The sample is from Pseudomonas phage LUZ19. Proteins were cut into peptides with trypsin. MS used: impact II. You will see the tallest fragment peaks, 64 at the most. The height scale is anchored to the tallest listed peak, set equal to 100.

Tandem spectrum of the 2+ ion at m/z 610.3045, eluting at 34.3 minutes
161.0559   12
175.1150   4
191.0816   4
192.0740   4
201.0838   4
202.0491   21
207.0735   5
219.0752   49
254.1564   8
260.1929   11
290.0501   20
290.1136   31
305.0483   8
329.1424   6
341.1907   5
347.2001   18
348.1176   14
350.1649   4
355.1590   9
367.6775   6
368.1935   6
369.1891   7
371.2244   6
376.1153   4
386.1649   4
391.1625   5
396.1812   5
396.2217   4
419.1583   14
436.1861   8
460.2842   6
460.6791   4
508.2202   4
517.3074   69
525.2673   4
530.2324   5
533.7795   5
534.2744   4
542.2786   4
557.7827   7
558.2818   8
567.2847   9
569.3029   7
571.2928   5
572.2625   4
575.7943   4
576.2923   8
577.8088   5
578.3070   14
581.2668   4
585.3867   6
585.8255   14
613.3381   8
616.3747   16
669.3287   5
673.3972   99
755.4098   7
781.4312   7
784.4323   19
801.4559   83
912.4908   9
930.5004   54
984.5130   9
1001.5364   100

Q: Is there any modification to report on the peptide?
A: Yes. Modification entry: oxidation on M2.

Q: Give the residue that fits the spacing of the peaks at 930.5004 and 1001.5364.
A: The difference is 71.0360, which corresponds to alanine (A), residue mass 71.0371.

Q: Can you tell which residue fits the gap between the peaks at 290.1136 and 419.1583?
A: A gap of 129.0447 fits glutamate (E), residue mass 129.0426.

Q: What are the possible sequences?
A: AM(ox)AEQGVGLTAR
Estimated confidence: firm
Alternative assignments: none

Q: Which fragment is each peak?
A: [(347.20, "y(3) +TAR"), (460.28, "y(4) +L"), (517.31, "y(5) +G"), (616.37, "y(6) +V"), (673.40, "y(7) +G"), (801.46, "y(8) +Q"), (930.50, "y(9) +E"), (1001.54, "y(10) +A"), (290.11, "b(3) +AM(ox)A"), (419.16, "b(4) +E"), (784.43, "y(8)-NH3"), (912.49, "y(9)-H2O"), (984.51, "y(10)-NH3"), (355.16, "b(4)-CH4SO"), (191.08, "a(2)"), (391.16, "a(4)"), (578.31, "prec-CH4SO^2+"), (329.14, "AEQ internal"), (386.16, "AEQG internal")]

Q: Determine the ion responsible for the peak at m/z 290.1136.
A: The m/z 290.1136 peak is b(3), meaning the first 3 residues (AMA), charge 1+.

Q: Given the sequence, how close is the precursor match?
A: A theoretical m/z of 610.3086 puts the error at -6.7 ppm.